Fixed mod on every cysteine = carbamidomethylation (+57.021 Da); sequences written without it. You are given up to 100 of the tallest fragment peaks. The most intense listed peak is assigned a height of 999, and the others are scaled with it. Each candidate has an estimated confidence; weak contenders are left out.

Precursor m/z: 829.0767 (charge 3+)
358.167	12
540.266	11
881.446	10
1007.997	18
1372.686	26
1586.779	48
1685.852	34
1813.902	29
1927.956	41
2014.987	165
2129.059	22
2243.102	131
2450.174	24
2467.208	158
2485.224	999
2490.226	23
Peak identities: y12 at 1372.686, y14 +DV at 1586.779, y15 +V at 1685.852, y16 +Q at 1813.902, y17 +N at 1927.956, y18 +S at 2014.987, y18(2+) at 1007.997, y20 +DI at 2243.102, b5-18 at 540.266, b8-18 at 881.446, parent at 2485.224
Possible peptides:
- EIDISNQVDVSNLRDPETDAVR	90%
Mods: none; Theoretical neutral mass: 2484.2092 Da; Mass error: -0.4 ppm; Bond coverage: 7 of 21; Protein match: Cytochrome b-c1 complex subunit Rieske, mitochondrial (AM587_10011233, W2M1B7); Protein positions: 124-145; Protein's organism: Phytophthora nicotianae

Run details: Sample origin: Phytophthora nicotianae. Experimental condition: material: zoospore flagella membrane fraction; time: zoospore stage; medium: V8 liquid medium, then 2% water agar for 7 days, zoospores released in water; extract: membrane-enriched (Mem-PER), SDS-PAGE gel band in-gel tryptic digest. Proteolysis was carried out with trypsin. Analysis was carried out on timsTOF Pro.